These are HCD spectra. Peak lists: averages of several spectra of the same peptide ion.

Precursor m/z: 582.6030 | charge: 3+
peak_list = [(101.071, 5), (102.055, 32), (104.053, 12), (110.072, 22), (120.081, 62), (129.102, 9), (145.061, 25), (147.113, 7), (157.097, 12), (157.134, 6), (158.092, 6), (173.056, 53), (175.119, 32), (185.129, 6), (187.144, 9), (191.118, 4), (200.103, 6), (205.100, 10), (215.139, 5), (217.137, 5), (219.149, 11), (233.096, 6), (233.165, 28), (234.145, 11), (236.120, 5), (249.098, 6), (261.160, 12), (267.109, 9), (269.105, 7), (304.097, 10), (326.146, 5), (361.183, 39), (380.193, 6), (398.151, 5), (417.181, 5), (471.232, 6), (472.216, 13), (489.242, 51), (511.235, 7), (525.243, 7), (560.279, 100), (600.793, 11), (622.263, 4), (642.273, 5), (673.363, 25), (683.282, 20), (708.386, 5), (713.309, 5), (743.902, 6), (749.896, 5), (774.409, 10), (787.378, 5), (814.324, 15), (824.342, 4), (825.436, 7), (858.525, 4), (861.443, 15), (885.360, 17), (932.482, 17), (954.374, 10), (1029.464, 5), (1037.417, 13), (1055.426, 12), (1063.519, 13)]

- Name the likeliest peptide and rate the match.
    (carb)-EMLEHMASTLAQGER, very high

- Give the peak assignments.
  y1 = 175.119; y3 = 361.183; y4 = 489.242; y5 = 560.279; y6 = 673.363; y7 = 774.409; y8 = 861.443; y9 = 932.482; y10 = 1063.519; y11++ = 600.793; y14++ = 787.378; b1 = 173.056; b2 = 304.097; b3 = 417.181; b5 = 683.282; b6 = 814.324; b7 = 885.360; y1-NH3 = 158.092; y4-H2O = 471.232; y4-NH3 = 472.216; y4-H2O++ = 236.120; b8-H2O = 954.374; b9-H2O = 1055.426; b13-NH3++ = 713.309; a1 = 145.061; internal LA-CO = 157.134; internal LA = 185.129; internal TL-CO = 187.144; internal AQ = 200.103; internal TL = 215.139; internal EH-H2O = 249.098; internal EH = 267.109; internal HM = 269.105; internal LEH = 380.193; internal EHM = 398.151; internal MLEH = 511.235; imm. Q = 101.071; imm. E = 102.055; imm. M = 104.053; imm. H = 110.072

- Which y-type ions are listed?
  y1, y3, y4, y5, y6, y7, y8, y9, y10, y11 and y14.

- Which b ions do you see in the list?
  b1, b2, b3, b5, b6 and b7.

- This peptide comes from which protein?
  Integration host factor subunit beta (ihfB, P0A6Y1), residues 28 to 42.

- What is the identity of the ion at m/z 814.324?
  Identity of m/z 814.324: b6 - the first 6 residues (EMLEHM), charge 1+.